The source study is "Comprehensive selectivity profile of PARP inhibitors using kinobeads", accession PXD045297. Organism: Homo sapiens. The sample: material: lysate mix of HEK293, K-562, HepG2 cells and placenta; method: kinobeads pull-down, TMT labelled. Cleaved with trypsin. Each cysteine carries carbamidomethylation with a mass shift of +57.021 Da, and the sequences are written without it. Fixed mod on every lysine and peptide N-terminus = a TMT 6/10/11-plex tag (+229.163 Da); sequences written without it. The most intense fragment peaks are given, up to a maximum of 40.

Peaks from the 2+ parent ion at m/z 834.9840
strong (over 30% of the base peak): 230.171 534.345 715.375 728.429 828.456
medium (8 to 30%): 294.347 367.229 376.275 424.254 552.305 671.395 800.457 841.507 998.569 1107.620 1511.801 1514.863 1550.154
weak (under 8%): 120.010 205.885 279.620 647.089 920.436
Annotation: 230.171 [cleaved tag], 367.229 [b1], 376.275 [y1], 424.254 [b2], 534.345 [y3], 552.305 [b3], 671.395 [y4], 715.375 [b4], 728.429 [y5], 800.457 [a5], 828.456 [b5], 841.507 [y6], 998.569 [b7]
First choice: HGQYLIGHGTK
Estimated confidence: confident
Intensity explained: 80%
From protein: Ephrin type-B receptor 4 (EPHB4, P54760)
Position in protein: 578-588
Protein's organism: Homo sapiens
Measured neutral mass: 1667.953 Da